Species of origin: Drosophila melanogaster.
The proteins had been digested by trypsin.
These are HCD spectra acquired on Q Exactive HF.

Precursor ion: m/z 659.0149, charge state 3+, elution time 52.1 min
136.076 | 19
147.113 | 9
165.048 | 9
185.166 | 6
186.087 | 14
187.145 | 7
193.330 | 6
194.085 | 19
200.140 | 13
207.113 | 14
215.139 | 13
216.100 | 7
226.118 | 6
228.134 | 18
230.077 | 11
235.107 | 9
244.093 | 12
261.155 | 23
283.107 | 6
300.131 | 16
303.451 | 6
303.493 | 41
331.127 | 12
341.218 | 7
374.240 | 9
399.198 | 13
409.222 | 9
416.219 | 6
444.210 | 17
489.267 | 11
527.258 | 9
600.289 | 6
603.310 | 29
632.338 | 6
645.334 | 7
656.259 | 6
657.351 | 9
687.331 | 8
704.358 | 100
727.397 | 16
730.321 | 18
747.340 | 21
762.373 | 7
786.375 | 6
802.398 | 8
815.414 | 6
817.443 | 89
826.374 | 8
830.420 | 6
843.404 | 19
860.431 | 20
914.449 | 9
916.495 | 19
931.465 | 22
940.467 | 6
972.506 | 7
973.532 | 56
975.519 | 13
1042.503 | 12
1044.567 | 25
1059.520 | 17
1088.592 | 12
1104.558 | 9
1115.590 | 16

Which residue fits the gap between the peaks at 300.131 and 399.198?
gap=99.067; residue=valine (V); residue mass=99.068

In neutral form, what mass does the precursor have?
The calculation (m/z − 1.00728) × 3 returns 1974.023 Da.

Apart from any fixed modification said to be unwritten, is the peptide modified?
None.

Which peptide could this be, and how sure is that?
ANNVQYGLAAGVITNDINK
Conf.: 99%

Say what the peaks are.
136.076	imm. Y
147.113	y1
186.087	b2
187.145	internal IT-CO
200.140	internal VQ-CO
215.139	internal IT
216.100	internal TN
228.134	internal VQ
230.077	internal ND
261.155	y2
283.107	b3-NH3
300.131	b3
331.127	internal TND
341.218	internal AGVI
374.240	y3
399.198	b4
409.222	y7 2+
444.210	internal ITND
489.267	y4
527.258	b5
603.310	y5
687.331	y6-NH3
704.358	y6
730.321	b7-NH3
747.340	b7
817.443	y7
843.404	b8-NH3
860.431	b8
931.465	b9
973.532	y9
1042.503	b11-NH3
1044.567	y10
1059.520	b11